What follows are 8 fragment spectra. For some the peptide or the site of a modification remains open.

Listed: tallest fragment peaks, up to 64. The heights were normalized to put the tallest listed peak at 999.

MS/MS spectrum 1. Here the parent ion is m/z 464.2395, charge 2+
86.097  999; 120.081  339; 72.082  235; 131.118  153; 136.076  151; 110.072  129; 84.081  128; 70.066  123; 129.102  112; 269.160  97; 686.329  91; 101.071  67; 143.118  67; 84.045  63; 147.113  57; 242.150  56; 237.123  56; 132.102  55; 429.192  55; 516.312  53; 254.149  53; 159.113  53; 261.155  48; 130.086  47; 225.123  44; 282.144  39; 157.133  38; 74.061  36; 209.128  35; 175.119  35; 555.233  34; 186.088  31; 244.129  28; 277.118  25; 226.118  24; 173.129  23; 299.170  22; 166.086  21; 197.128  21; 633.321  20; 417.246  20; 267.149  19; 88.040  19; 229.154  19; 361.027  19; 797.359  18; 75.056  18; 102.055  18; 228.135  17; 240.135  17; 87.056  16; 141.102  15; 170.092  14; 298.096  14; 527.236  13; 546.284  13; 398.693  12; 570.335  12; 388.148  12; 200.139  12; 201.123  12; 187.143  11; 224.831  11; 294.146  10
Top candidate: LQSGIC[+57.0215]HL
Match probability: 35%
Not ruled out: none of these (prob. 65%)
Assignments:
86.097  999 = immonium L/I; 120.081  339 = ?; 72.082  235 = ?; 131.118  153 = ?; 136.076  151 = ?; 110.072  129 = immonium H; 84.081  128 = ?; 70.066  123 = ?; 129.102  112 = ?; 269.160  97 = y2; 686.329  91 = y6; 101.071  67 = immonium Q; 143.118  67 = ?; 84.045  63 = immonium Q-17; 147.113  57 = ?; 242.150  56 = b2; 237.123  56 = ?; 132.102  55 = y1; 429.192  55 = y3; 516.312  53 = ?; 254.149  53 = ?; 159.113  53 = ?; 261.155  48 = ?; 130.086  47 = ?; 225.123  44 = b2-17; 282.144  39 = ?; 157.133  38 = ?; 74.061  36 = ?; 209.128  35 = ?; 175.119  35 = ?; 555.233  34 = ?; 186.088  31 = ?; 244.129  28 = ?; 277.118  25 = ?; 226.118  24 = ?; 173.129  23 = ?; 299.170  22 = ?; 166.086  21 = ?; 197.128  21 = ?; 633.321  20 = ?; 417.246  20 = ?; 267.149  19 = ?; 88.040  19 = ?; 229.154  19 = ?; 361.027  19 = ?; 797.359  18 = y7-17; 75.056  18 = ?; 102.055  18 = ?; 228.135  17 = ?; 240.135  17 = ?; 87.056  16 = ?; 141.102  15 = ?; 170.092  14 = ?; 298.096  14 = ?; 527.236  13 = ?; 546.284  13 = ?; 398.693  12 = b7^2; 570.335  12 = ?; 388.148  12 = ?; 200.139  12 = ?; 201.123  12 = ?; 187.143  11 = ?; 224.831  11 = ?; 294.146  10 = ?

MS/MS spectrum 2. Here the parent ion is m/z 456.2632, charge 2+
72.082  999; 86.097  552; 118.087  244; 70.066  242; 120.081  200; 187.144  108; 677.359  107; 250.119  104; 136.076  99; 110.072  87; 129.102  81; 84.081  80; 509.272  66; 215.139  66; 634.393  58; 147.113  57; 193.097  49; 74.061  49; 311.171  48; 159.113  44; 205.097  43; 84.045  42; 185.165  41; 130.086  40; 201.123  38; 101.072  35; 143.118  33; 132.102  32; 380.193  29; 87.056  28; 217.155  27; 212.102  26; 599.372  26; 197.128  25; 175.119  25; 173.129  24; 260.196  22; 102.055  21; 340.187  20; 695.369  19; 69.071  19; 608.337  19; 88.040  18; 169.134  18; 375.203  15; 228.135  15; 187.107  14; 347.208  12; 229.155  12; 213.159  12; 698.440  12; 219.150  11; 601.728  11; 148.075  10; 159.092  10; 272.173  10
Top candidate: VPTPNVSVV
Match probability: 98%
Elemental formula: C41H70N10O13
Monoisotopic mass: 910.5124 Da
Mass error: -0.6 ppm
Cleavage: one end was not made by the enzyme
Assignments:
72.082  999 = immonium V; 86.097  552 = ?; 118.087  244 = y1; 70.066  242 = immonium P; 120.081  200 = ?; 187.144  108 = ?; 677.359  107 = b7-18; 250.119  104 = ?; 136.076  99 = ?; 110.072  87 = ?; 129.102  81 = ?; 84.081  80 = ?; 509.272  66 = b5; 215.139  66 = ?; 634.393  58 = ?; 147.113  57 = ?; 193.097  49 = ?; 74.061  49 = immonium T; 311.171  48 = PNV internal; 159.113  44 = VS-28 internal; 205.097  43 = ?; 84.045  42 = ?; 185.165  41 = ?; 130.086  40 = ?; 201.123  38 = ?; 101.072  35 = ?; 143.118  33 = ?; 132.102  32 = ?; 380.193  29 = ?; 87.056  28 = immonium N; 217.155  27 = y2; 212.102  26 = PN internal; 599.372  26 = ?; 197.128  25 = b2; 175.119  25 = ?; 173.129  24 = ?; 260.196  22 = ?; 102.055  21 = ?; 340.187  20 = ?; 695.369  19 = b7; 69.071  19 = ?; 608.337  19 = b6; 88.040  18 = ?; 169.134  18 = a2; 375.203  15 = ?; 228.135  15 = ?; 187.107  14 = VS internal; 347.208  12 = ?; 229.155  12 = ?; 213.159  12 = ?; 698.440  12 = ?; 219.150  11 = ?; 601.728  11 = ?; 148.075  10 = ?; 159.092  10 = ?; 272.173  10 = ?

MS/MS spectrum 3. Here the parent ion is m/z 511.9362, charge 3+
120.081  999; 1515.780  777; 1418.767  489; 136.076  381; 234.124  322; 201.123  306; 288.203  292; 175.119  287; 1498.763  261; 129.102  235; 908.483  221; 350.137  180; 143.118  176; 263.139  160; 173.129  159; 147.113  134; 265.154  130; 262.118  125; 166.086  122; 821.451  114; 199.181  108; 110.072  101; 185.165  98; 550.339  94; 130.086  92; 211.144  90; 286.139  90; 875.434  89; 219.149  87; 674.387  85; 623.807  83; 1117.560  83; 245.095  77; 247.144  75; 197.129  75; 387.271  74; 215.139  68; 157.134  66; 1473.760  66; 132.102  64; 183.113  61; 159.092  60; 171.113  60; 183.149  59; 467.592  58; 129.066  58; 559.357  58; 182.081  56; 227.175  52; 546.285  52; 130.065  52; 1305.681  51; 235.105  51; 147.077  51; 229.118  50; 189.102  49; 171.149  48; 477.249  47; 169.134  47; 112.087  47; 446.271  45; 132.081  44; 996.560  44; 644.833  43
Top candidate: DILLRPELEELR + a calcium ion in place of two protons (+37.947 Da) (site open)
Match probability: 90%
Species: Mus musculus
Assignments:
120.081  999 = ?; 1515.780  777 = ?; 1418.767  489 = y11; 136.076  381 = ?; 234.124  322 = ?; 201.123  306 = a2; 288.203  292 = y2; 175.119  287 = y1; 1498.763  261 = ?; 129.102  235 = ?; 908.483  221 = ?; 350.137  180 = ?; 143.118  176 = ?; 263.139  160 = ?; 173.129  159 = ?; 147.113  134 = ?; 265.154  130 = ?; 262.118  125 = ?; 166.086  122 = ?; 821.451  114 = ?; 199.181  108 = ?; 110.072  101 = ?; 185.165  98 = ?; 550.339  94 = ?; 130.086  92 = ?; 211.144  90 = ?; 286.139  90 = ?; 875.434  89 = b7; 219.149  87 = ?; 674.387  85 = ?; 623.807  83 = b10^2; 1117.560  83 = b9; 245.095  77 = ?; 247.144  75 = ?; 197.129  75 = ?; 387.271  74 = ?; 215.139  68 = ?; 157.134  66 = ?; 1473.760  66 = ?; 132.102  64 = ?; 183.113  61 = ?; 159.092  60 = ?; 171.113  60 = ?; 183.149  59 = ?; 467.592  58 = ?; 129.066  58 = ?; 559.357  58 = ?; 182.081  56 = ?; 227.175  52 = ?; 546.285  52 = y4; 130.065  52 = ?; 1305.681  51 = y10; 235.105  51 = ?; 147.077  51 = ?; 229.118  50 = b2; 189.102  49 = ?; 171.149  48 = ?; 477.249  47 = ?; 169.134  47 = ?; 112.087  47 = immonium R-17; 446.271  45 = ?; 132.081  44 = ?; 996.560  44 = ?; 644.833  43 = y10-17^2

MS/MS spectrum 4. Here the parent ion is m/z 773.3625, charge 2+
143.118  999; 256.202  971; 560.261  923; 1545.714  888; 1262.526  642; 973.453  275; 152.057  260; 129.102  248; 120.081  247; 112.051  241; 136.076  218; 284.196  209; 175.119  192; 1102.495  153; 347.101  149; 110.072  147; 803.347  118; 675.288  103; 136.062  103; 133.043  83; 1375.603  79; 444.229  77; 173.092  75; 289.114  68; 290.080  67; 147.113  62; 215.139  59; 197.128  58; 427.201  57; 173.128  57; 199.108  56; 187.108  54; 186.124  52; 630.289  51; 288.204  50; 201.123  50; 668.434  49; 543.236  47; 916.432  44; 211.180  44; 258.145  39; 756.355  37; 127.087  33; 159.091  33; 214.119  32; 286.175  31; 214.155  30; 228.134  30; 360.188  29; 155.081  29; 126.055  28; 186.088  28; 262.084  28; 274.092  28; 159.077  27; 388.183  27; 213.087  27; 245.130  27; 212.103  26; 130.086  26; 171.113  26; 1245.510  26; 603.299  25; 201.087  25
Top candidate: [+57.0215]-LLC[+57.0215]EGLQDPQC[+57.0215]R
Match probability: 80%
Not ruled out: none of these (prob. 20%)
Assignments:
143.118  999 = a1; 256.202  971 = a2; 560.261  923 = y4; 1545.714  888 = parent; 1262.526  642 = y10; 973.453  275 = y8; 152.057  260 = ?; 129.102  248 = ?; 120.081  247 = ?; 112.051  241 = ?; 136.076  218 = ?; 284.196  209 = b2; 175.119  192 = y1; 1102.495  153 = y9; 347.101  149 = C[+57.0215]EG internal; 110.072  147 = ?; 803.347  118 = y6; 675.288  103 = y5; 136.062  103 = ?; 133.043  83 = immonium C(cam); 1375.603  79 = y11; 444.229  77 = b3; 173.092  75 = ?; 289.114  68 = ?; 290.080  67 = C[+57.0215]E internal; 147.113  62 = ?; 215.139  59 = ?; 197.128  58 = ?; 427.201  57 = ?; 173.128  57 = ?; 199.108  56 = ?; 187.108  54 = ?; 186.124  52 = ?; 630.289  51 = b5; 288.204  50 = ?; 201.123  50 = ?; 668.434  49 = ?; 543.236  47 = y4-17; 916.432  44 = y7; 211.180  44 = ?; 258.145  39 = ?; 756.355  37 = ?; 127.087  33 = ?; 159.091  33 = ?; 214.119  32 = ?; 286.175  31 = ?; 214.155  30 = ?; 228.134  30 = ?; 360.188  29 = ?; 155.081  29 = ?; 126.055  28 = ?; 186.088  28 = ?; 262.084  28 = C[+57.0215]E-28 internal; 274.092  28 = ?; 159.077  27 = ?; 388.183  27 = ?; 213.087  27 = DP internal; 245.130  27 = ?; 212.103  26 = ?; 130.086  26 = ?; 171.113  26 = b1; 1245.510  26 = y10-17; 603.299  25 = ?; 201.087  25 = ?

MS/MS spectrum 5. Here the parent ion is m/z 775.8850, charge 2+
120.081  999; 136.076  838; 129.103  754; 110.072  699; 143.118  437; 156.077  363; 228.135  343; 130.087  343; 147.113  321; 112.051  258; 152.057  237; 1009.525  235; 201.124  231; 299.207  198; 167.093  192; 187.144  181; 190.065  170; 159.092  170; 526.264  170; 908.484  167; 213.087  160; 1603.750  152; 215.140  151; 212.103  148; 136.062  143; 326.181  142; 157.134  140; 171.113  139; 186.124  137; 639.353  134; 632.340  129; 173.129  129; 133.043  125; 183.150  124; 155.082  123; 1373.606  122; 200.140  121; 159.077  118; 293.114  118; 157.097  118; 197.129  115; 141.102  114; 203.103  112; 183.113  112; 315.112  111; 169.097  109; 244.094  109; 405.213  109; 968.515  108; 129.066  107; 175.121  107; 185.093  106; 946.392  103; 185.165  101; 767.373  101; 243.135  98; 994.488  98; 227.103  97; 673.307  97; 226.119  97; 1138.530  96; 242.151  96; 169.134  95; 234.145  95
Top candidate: [+57.0215]-C[+57.0215]PNLTYLNLSGNK
Match probability: 70%
Not ruled out: none of these (prob. 30%)
Assignments:
120.081  999 = ?; 136.076  838 = immonium Y; 129.103  754 = y1-18; 110.072  699 = ?; 143.118  437 = ?; 156.077  363 = ?; 228.135  343 = ?; 130.087  343 = y1-17; 147.113  321 = y1; 112.051  258 = ?; 152.057  237 = ?; 1009.525  235 = y9; 201.124  231 = ?; 299.207  198 = ?; 167.093  192 = ?; 187.144  181 = ?; 190.065  170 = a1; 159.092  170 = ?; 526.264  170 = ?; 908.484  167 = y8; 213.087  160 = ?; 1603.750  152 = ?; 215.140  151 = ?; 212.103  148 = ?; 136.062  143 = ?; 326.181  142 = ?; 157.134  140 = ?; 171.113  139 = ?; 186.124  137 = ?; 639.353  134 = ?; 632.340  129 = y6; 173.129  129 = ?; 133.043  125 = immonium C(cam); 183.150  124 = ?; 155.082  123 = ?; 1373.606  122 = ?; 200.140  121 = ?; 159.077  118 = ?; 293.114  118 = ?; 157.097  118 = ?; 197.129  115 = ?; 141.102  114 = ?; 203.103  112 = ?; 183.113  112 = ?; 315.112  111 = b2; 169.097  109 = ?; 244.094  109 = ?; 405.213  109 = y4; 968.515  108 = ?; 129.066  107 = ?; 175.121  107 = ?; 185.093  106 = ?; 946.392  103 = ?; 185.165  101 = ?; 767.373  101 = parent-17^2; 243.135  98 = ?; 994.488  98 = ?; 227.103  97 = ?; 673.307  97 = ?; 226.119  97 = ?; 1138.530  96 = ?; 242.151  96 = ?; 169.134  95 = ?; 234.145  95 = ?

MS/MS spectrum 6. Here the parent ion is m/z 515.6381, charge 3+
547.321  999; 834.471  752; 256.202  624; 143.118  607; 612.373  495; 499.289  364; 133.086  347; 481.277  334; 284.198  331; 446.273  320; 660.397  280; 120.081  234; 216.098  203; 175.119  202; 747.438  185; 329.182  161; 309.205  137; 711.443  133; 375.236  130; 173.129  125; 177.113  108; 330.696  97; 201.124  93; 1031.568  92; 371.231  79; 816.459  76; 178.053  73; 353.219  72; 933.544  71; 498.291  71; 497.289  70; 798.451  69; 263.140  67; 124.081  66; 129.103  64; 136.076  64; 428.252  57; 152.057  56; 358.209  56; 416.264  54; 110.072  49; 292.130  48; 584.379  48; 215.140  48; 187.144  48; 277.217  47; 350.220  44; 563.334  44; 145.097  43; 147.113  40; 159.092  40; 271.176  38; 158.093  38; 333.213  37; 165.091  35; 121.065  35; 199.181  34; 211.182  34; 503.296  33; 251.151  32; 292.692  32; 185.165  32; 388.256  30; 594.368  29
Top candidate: [+57.0215]-LISQIVSSITASLR
Match probability: 75%
Not ruled out: none of these (prob. 25%)
Assignments:
547.321  999 = y5; 834.471  752 = y8; 256.202  624 = a2; 143.118  607 = a1; 612.373  495 = b5; 499.289  364 = b4; 133.086  347 = ?; 481.277  334 = b4-18; 284.198  331 = b2; 446.273  320 = y4; 660.397  280 = ?; 120.081  234 = ?; 216.098  203 = SQ internal; 175.119  202 = y1; 747.438  185 = y7; 329.182  161 = ISQ internal; 309.205  137 = ?; 711.443  133 = b6; 375.236  130 = y3; 173.129  125 = IS-28 internal; 177.113  108 = ?; 330.696  97 = ?; 201.124  93 = IS internal; 1031.568  92 = ?; 371.231  79 = b3; 816.459  76 = y8-18; 178.053  73 = ?; 353.219  72 = b3-18; 933.544  71 = y9; 498.291  71 = ?; 497.289  70 = ?; 798.451  69 = ?; 263.140  67 = ?; 124.081  66 = ?; 129.103  64 = ?; 136.076  64 = ?; 428.252  57 = SQIV internal; 152.057  56 = ?; 358.209  56 = y3-17; 416.264  54 = ?; 110.072  49 = ?; 292.130  48 = ?; 584.379  48 = a5; 215.140  48 = IT internal; 187.144  48 = IT-28 internal; 277.217  47 = ?; 350.220  44 = ?; 563.334  44 = ?; 145.097  43 = ?; 147.113  40 = ?; 159.092  40 = ?; 271.176  38 = y2-17; 158.093  38 = y1-17; 333.213  37 = ?; 165.091  35 = ?; 121.065  35 = ?; 199.181  34 = ?; 211.182  34 = ?; 503.296  33 = ?; 251.151  32 = ?; 292.692  32 = ?; 185.165  32 = ?; 388.256  30 = ?; 594.368  29 = b5-18

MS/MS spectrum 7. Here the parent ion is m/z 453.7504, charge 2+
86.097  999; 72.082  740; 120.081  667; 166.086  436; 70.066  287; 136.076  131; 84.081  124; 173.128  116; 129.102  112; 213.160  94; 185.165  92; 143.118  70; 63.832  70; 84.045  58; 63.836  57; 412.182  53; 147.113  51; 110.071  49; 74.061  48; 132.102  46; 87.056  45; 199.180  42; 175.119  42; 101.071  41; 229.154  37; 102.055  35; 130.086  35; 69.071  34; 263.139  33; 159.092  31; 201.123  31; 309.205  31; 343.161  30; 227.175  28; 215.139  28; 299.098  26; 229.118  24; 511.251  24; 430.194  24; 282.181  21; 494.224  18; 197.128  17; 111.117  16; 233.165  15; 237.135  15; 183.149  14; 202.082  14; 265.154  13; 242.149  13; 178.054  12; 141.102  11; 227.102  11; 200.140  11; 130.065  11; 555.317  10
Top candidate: IVLDNSVF
Match probability: 30%
Not ruled out: none of these (prob. 70%)
Assignments:
86.097  999 = immonium L/I; 72.082  740 = immonium V; 120.081  667 = immonium F; 166.086  436 = y1; 70.066  287 = ?; 136.076  131 = ?; 84.081  124 = ?; 173.128  116 = ?; 129.102  112 = ?; 213.160  94 = b2; 185.165  92 = a2; 143.118  70 = ?; 63.832  70 = ?; 84.045  58 = ?; 63.836  57 = ?; 412.182  53 = ?; 147.113  51 = ?; 110.071  49 = ?; 74.061  48 = ?; 132.102  46 = ?; 87.056  45 = immonium N; 199.180  42 = ?; 175.119  42 = ?; 101.071  41 = ?; 229.154  37 = ?; 102.055  35 = ?; 130.086  35 = ?; 69.071  34 = ?; 263.139  33 = ?; 159.092  31 = ?; 201.123  31 = LD-28 internal; 309.205  31 = ?; 343.161  30 = LDN internal; 227.175  28 = ?; 215.139  28 = ?; 299.098  26 = ?; 229.118  24 = LD internal; 511.251  24 = ?; 430.194  24 = LDNS internal; 282.181  21 = ?; 494.224  18 = ?; 197.128  17 = ?; 111.117  16 = ?; 233.165  15 = ?; 237.135  15 = ?; 183.149  14 = ?; 202.082  14 = NS internal; 265.154  13 = y2; 242.149  13 = ?; 178.054  12 = ?; 141.102  11 = ?; 227.102  11 = ?; 200.140  11 = ?; 130.065  11 = ?; 555.317  10 = b5

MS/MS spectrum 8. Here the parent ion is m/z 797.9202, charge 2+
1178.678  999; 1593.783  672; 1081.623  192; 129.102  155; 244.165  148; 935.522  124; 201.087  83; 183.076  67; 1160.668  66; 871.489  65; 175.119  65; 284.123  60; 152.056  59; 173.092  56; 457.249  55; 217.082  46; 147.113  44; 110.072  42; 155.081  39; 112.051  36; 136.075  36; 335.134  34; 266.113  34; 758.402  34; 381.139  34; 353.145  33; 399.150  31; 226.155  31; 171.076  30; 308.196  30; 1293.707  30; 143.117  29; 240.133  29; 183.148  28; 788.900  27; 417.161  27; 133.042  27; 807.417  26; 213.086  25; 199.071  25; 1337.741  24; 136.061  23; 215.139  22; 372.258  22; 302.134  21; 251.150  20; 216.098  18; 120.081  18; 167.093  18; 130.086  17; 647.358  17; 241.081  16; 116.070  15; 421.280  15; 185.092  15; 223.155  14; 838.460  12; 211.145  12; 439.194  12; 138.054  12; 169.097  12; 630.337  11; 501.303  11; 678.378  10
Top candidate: EATN[+0.9840]PPIIQEEKPK
Match probability: 99%
Elemental formula: C70H115N17O25
Monoisotopic mass: 1593.8250 Da
Mass error: +0.5 ppm
Species: Mus musculus
Assignments:
1178.678  999 = y10; 1593.783  672 = ?; 1081.623  192 = y9; 129.102  155 = y1-18; 244.165  148 = y2; 935.522  124 = ?; 201.087  83 = b2; 183.076  67 = b2-18; 1160.668  66 = y10-18; 871.489  65 = y7; 175.119  65 = ?; 284.123  60 = b3-18; 152.056  59 = ?; 173.092  56 = a2; 457.249  55 = ?; 217.082  46 = TN[+0.9840] internal; 147.113  44 = y1; 110.072  42 = ?; 155.081  39 = ?; 112.051  36 = ?; 136.075  36 = ?; 335.134  34 = ?; 266.113  34 = ?; 758.402  34 = y6; 381.139  34 = ?; 353.145  33 = ?; 399.150  31 = b4-18; 226.155  31 = y2-18; 171.076  30 = ?; 308.196  30 = PPI internal; 1293.707  30 = y11; 143.117  29 = ?; 240.133  29 = ?; 183.148  28 = PI-28 internal; 788.900  27 = ?; 417.161  27 = b4; 133.042  27 = ?; 807.417  26 = ?; 213.086  25 = N[+0.9840]P internal; 199.071  25 = TN[+0.9840]-18 internal; 1337.741  24 = ?; 136.061  23 = ?; 215.139  22 = ?; 372.258  22 = y3; 302.134  21 = b3; 251.150  20 = ?; 216.098  18 = ?; 120.081  18 = ?; 167.093  18 = ?; 130.086  17 = y1-17; 647.358  17 = y11^2; 241.081  16 = ?; 116.070  15 = ?; 421.280  15 = PPII internal; 185.092  15 = N[+0.9840]P-28 internal; 223.155  14 = ?; 838.460  12 = ?; 211.145  12 = PI internal; 439.194  12 = ?; 138.054  12 = ?; 169.097  12 = ?; 630.337  11 = ?; 501.303  11 = y4; 678.378  10 = PPIIQE internal

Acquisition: The sample was prepared from Mus musculus. The digesting enzyme was trypsin. Data acquired on timsTOF. Fragments with a clear isotope pattern were recalculated as singly charged ions.